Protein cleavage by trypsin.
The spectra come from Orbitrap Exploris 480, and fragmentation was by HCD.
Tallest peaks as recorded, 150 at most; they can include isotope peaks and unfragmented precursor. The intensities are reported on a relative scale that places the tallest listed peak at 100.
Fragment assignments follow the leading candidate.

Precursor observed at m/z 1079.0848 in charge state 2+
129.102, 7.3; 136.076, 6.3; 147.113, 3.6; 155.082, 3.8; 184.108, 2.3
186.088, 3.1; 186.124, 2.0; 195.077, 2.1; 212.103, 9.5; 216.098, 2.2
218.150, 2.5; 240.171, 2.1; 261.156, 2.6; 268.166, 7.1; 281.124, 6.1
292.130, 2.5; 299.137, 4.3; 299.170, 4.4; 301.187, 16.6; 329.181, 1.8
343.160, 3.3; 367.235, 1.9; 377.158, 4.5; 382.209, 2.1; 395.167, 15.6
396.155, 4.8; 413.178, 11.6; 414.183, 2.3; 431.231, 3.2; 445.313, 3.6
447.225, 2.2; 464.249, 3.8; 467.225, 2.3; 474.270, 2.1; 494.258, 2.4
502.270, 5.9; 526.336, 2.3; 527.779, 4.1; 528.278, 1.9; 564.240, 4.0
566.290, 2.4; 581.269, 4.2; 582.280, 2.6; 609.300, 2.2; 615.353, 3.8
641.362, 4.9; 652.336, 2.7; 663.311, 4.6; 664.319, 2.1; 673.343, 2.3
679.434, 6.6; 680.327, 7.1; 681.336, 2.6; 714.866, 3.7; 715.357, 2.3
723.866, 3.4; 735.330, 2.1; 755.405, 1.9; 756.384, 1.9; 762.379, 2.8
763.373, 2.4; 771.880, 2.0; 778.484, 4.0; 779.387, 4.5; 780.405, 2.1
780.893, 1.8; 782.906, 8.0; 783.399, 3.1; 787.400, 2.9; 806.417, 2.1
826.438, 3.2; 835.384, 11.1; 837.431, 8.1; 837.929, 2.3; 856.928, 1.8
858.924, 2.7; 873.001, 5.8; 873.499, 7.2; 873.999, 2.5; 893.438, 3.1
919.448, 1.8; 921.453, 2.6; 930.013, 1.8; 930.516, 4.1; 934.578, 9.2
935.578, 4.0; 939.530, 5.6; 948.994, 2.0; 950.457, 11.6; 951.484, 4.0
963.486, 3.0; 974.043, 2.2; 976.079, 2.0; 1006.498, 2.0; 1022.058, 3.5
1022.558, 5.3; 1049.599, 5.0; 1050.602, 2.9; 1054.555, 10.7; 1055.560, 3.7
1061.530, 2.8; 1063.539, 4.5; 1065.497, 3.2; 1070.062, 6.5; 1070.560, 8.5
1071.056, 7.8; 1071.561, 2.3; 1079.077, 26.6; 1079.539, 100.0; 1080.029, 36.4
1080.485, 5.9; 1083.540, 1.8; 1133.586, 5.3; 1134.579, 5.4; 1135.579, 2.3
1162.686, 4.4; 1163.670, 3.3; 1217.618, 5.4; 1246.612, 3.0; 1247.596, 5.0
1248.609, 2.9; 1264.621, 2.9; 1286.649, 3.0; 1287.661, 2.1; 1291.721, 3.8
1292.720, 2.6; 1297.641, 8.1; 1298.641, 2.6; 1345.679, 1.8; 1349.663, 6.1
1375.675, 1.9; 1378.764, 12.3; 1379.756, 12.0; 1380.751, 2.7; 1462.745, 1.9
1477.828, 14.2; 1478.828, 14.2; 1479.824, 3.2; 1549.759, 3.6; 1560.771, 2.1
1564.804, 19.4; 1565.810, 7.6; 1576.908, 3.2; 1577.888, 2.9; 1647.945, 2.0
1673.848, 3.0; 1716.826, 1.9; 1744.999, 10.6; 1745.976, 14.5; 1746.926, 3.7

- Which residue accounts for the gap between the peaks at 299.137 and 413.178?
  Between the peaks lies a gap of 114.041, matching asparagine (N), for which the residue mass is 114.043.

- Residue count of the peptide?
  21 residues long.

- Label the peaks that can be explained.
  y1+ +K	147.113
y4+ +GKI	445.313
y7+ +VSF	778.484
y9+ +GV	934.578
y10+ +D	1049.599
y11+ +I	1162.686
y12+ +E	1291.721
y13+ +S	1378.764
y14+ +V	1477.828
y15+ +V	1576.908
y16+ +A	1647.945
y17+ +P	1744.999
y17++	873.001
y18++ +N	930.013
y20++ +PS	1022.058
b2+ +NP	212.103
b3+ +S	299.137
b4+ +N	413.178
b6+ +PA	581.269
b7+ +V	680.327
y1-H2O+	129.102
b2-NH3+	195.077
b3-H2O+	281.124
b4-H2O+	395.167
b4-NH3+	396.155
b6-NH3+	564.240
b7-NH3+	663.311
b8-NH3+	762.379
a2+	184.108
precursor-H2O++	1070.062
precursor++	1079.077
internal PAV	268.166
internal SFG	292.130
internal PAVV	367.235
internal NPAV	382.209
internal PSNPA	467.225
internal PSNPAV	566.290
b4+ isotope	414.183
b7-NH3+ isotope	664.319
b7+ isotope	681.336
y17++ isotope	873.499
y17++ 2nd isotope	873.999
y9+ isotope	935.578
y20++ isotope	1022.558
y10+ isotope	1050.602
precursor-H2O++ isotope	1070.560
precursor-H2O++ 2nd isotope	1071.056
precursor-H2O++ 3rd isotope	1071.561
y12+ isotope	1292.720
y13+ isotope	1379.756
y13+ 2nd isotope	1380.751
y14+ isotope	1478.828
y14+ 2nd isotope	1479.824

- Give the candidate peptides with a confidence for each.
  NPSNPAVVSEIDGVVSFGKIK, probability 99%
Probably mixed in: NAIKVDNALDYQTNIPGIYAIGDVNTYPGK [z=3] - b2+ 186.088, b3+ 299.170, y3+ 301.187, y4+ 464.249, b5+ 526.336, b6+ 641.362, b7+ 755.405, b8+ 826.438, y8+ 893.438, b9+ 939.530, y9+ 950.457, b10+ 1054.555, y10+ 1063.539, y11+ 1134.579, b11+ 1217.618, y12+ 1297.641, b12+ 1345.679, b14+ 1560.771, y15+ 1564.804, b15+ 1673.848